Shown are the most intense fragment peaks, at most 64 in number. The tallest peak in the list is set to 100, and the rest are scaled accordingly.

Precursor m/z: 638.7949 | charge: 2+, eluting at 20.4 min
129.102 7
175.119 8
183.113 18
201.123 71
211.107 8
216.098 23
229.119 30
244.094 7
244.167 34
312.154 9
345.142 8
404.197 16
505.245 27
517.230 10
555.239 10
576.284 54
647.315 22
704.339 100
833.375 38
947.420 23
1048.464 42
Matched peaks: y2 at 244.167, y3 at 404.197, y4 at 505.245, y5 at 576.284, y6 at 647.315, y7 at 704.339, y8 at 833.375, y9 at 947.420, y10 at 1048.464, b2 at 229.119, y1-H2O at 129.102, b2-H2O at 211.107, b3-H2O at 312.154, b5-H2O at 555.239, a2 at 201.123, internal-TN at 216.098, internal-NE at 244.094, internal-TNE at 345.142
Plausible peptides:
1. EVTNEGAATC[Carbamidomethyl]PK (0.99)
Formula: C51H85N15O21S
Theoretical neutral mass: 1275.5765 Da
Precursor mass error: -1.0 ppm
Intensity explained: 94%
Bond coverage: 9 of 11
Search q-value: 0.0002
From protein: Kinesin motor domain-containing protein (TGRH88_010760, A0A7J6KAC7)
Residues: 2210-2221
Neutral mass: 1275.575 Da

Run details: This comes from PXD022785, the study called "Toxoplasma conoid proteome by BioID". The sample originates from Toxoplasma gondii RH. The study sought to identify conoid-associated proteins in Toxoplasma gondii tachyzoites by proximity biotinylation (BioID). Three apical bait proteins (SAS6L, RNG2, MORN3) were fused to the biotin ligase BirA*, and streptavidin-enriched proteins were compared with those from the untagged parental line by label-free spectral counting. Experimental condition: strain: RH Δku80 TATi; material: tachyzoites; treatment: biotin; dose: 150 µM; time: 24 h; medium: ED1 medium in human foreskin fibroblasts; extract: streptavidin pulldown. Proteolytic enzyme: trypsin. The data come from Q Exactive.